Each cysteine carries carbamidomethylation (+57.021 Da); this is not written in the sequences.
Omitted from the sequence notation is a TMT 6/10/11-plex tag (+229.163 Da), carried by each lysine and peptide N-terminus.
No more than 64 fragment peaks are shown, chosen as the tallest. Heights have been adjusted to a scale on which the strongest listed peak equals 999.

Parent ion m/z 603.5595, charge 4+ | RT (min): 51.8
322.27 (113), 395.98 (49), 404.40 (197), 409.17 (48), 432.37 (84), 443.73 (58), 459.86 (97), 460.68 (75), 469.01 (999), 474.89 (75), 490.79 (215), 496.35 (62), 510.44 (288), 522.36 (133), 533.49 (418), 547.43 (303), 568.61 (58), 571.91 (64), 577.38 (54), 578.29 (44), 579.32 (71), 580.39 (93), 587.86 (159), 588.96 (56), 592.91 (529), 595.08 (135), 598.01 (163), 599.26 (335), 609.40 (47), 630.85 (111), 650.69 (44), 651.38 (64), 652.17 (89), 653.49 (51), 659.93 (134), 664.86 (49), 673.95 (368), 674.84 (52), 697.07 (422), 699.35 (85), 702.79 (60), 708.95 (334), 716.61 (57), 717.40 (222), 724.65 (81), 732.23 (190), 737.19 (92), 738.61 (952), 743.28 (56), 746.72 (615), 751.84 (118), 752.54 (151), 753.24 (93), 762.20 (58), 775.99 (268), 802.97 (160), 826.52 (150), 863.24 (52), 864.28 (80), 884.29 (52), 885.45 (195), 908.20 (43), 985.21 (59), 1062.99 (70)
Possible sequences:
* RGPGYTSAPTEEERESFLR, firm
Mods: only the fixed ones; Chemical formula: C101[13C]4H164N29[15N]O35; Mass error: +0.4 ppm; Share of listed intensity explained: 64%; Backbone bonds with an ion: 15 of 18; Protein: Isoform 3 of Fragile X messenger ribonucleoprotein 1 (Fmr1, P35922-3); Location: 483-501; Taxon: Mus musculus; Stretches of unproven order: R1-G2, P3-G4, P9-T10
Peak labels:
404.40 → y(6)(2+)
469.01 → y(7)(2+)
474.89 → b(7)(2+)
510.44 → b(8)(2+)
522.36 → y(4)
533.49 → y(8)(2+)
579.32 → b(4)-18
580.39 → b(4)-17
587.86 → b(14)(3+)
598.01 → y(9)(2+)
599.26 → prec-18(4+)
609.40 → b(10)(2+)
630.85 → b(15)(3+)
651.38 → y(5)
659.93 → b(16)(3+)
673.95 → b(11)(2+)
697.07 → y(11)(2+)
708.95 → b(17)(3+)
732.23 → y(12)(2+)
738.61 → b(12)(2+)
746.72 → b(18)(3+)
775.99 → y(13)(2+)
802.97 → b(13)(2+)
826.52 → y(14)(2+)
908.20 → y(15)(2+)
985.21 → y(17)(2+)

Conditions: Sample source (organism): Mus musculus. Cleavage enzyme: trypsin. For these spectra the fragmentation method was CID. MS2 resolution: low (0.5 m/z tolerance).